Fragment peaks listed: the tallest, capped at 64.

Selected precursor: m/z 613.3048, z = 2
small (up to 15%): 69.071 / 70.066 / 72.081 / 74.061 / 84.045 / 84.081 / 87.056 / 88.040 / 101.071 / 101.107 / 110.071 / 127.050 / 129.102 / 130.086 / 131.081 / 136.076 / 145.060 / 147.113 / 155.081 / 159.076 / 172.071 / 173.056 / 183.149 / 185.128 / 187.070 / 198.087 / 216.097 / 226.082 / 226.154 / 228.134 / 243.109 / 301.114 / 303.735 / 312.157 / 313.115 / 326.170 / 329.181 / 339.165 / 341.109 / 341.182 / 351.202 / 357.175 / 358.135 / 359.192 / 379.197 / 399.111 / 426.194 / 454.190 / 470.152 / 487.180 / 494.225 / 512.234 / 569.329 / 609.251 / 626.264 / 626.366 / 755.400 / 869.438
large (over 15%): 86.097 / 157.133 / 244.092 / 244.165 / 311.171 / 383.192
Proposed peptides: {"GDAINEGPIDPK": "confident"}
Modifications: none | Chemical formula: C52H84N14O20 | Monoisotopic mass: 1224.5986 Da | Precursor error: -2.9 ppm | Backbone bonds with an ion: 7 of 11 | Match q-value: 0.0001 | Source protein: DNA-directed RNA polymerase subunit beta' (rpoC, A0A3F3H2A3) | Residues: 1024-1035 | Order not fixed by the main ion series: G1-D2, N5-G7, P8-I9
Identified fragments: 70.066 = imm. P, 84.045 = imm. E-H2O, 84.081 = imm. K-NH3, 86.097 = imm. L/I, 87.056 = imm. N, 88.040 = imm. D, 101.107 = imm. K, 129.102 = y1-H2O, 130.086 = y1-NH3, 145.060 = a2, 147.113 = y1, 155.081 = internal GP, 157.133 = internal AI-CO, 159.076 = internal DA-CO, 173.056 = b2, 185.128 = internal AI, 187.070 = internal DA, 216.097 = a3, 226.082 = b3-H2O, 226.154 = y2-H2O, 228.134 = internal IN, 244.092 = b3, 244.165 = y2, 301.114 = internal NEG, 326.170 = internal PID, 329.181 = a4, 339.165 = b4-H2O, 341.182 = y3-H2O, 357.175 = b4, 359.192 = y3, 383.192 = internal GPID, 454.190 = b5-NH3, 569.329 = y5, 869.438 = y8

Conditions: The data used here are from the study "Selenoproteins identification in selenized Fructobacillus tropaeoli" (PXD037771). Sample from Fructobacillus tropaeoli. Experimental condition: strain: CRL 2034; material: cell-free extract; medium: MRSf; time: 24 h growth; extract: size-exclusion chromatography selenium peak fraction, trypsin digest. The sample was digested using trypsin. The fragmentation method was HCD, and the measurements were made on Q Exactive HF.